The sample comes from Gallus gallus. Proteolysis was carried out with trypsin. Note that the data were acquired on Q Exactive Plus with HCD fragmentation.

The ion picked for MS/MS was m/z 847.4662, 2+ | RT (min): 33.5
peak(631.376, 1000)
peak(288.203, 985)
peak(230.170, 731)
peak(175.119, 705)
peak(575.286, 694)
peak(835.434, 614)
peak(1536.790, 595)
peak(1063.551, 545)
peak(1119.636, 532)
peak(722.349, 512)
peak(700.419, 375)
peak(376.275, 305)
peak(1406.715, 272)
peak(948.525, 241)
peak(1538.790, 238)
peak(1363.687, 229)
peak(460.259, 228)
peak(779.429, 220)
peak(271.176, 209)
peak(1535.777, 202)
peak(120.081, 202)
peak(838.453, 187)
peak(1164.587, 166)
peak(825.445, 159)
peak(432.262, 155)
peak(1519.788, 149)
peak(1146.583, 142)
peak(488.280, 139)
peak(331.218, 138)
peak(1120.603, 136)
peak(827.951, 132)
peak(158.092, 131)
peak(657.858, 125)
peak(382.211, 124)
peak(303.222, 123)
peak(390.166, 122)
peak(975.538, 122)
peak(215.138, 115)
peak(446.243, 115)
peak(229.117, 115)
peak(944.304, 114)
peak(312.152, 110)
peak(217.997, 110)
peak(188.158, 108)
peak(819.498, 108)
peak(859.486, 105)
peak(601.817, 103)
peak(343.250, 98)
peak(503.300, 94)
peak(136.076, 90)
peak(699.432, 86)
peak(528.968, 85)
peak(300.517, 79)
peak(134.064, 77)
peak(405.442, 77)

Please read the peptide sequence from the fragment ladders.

Precursor m/z 847.4662 at 2+ works out to 1692.918 Da neutral mass.

Reading the y ions from the C-terminus, with water plus a proton (19.018) as the start:
y1 175.119: +156.101 = R
y2 288.203: +113.084 = L/I
y 631.376: +343.173 = residues left unassigned
y 859.486: +228.110 = perhaps D + L/I, or E + V, or M + P (order unknown)
y 1119.636: +260.150 = perhaps F + L/I (order unknown)
y 1363.687: +244.051 = perhaps D + E (order unknown)
Last y ion to whole peptide (MH+): 330.24 = T with the terminal +229.16

b series, N-terminal end first, starting from the mass of a proton (1.007):
b1 331.218: +330.211 = T with the terminal +229.16
b2 460.259: +129.041 = E
b3 575.286: +115.027 = D
b4 722.349: +147.063 = F
b5 835.434: +113.085 = L/I
b6 948.525: +113.091 = L/I
b7 1063.551: +115.026 = D
b8 1164.587: +101.036 = T
b10 1406.715: +242.128 = perhaps E + L/I (order unknown)
b11 1519.788: +113.073 = L/I
Delta mass, final b ion to full peptide (MH+ minus water): 156.13 = R

Sequence with mass gaps: (tmt)-TEDFLLDT[242.128]LR. Each L may be isoleucine.

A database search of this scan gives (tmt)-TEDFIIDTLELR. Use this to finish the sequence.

- LE: calculated 242.127, observed 242.128
Calculated mass 1692.914 Da; observed 1692.918 Da.

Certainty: 99%
Peak identities: 175.119 is y1, 288.203 is y2, 631.376 is y5, 859.486 is y7, 1119.636 is y9, 1363.687 is y11, 331.218 is b1, 460.259 is b2, 575.286 is b3, 722.349 is b4, 835.434 is b5, 948.525 is b6, 1063.551 is b7, 1164.587 is b8, 1406.715 is b10, 1519.788 is b11, 158.092 is y1-NH3, 271.176 is y2-NH3, 1146.583 is b8-H2O, 303.222 is a1, 432.262 is a2, 838.453 is prec-H2O++, 215.138 is int. TL, 229.117 is int. ID, 120.081 is Imm-F, 230.170 is tag ion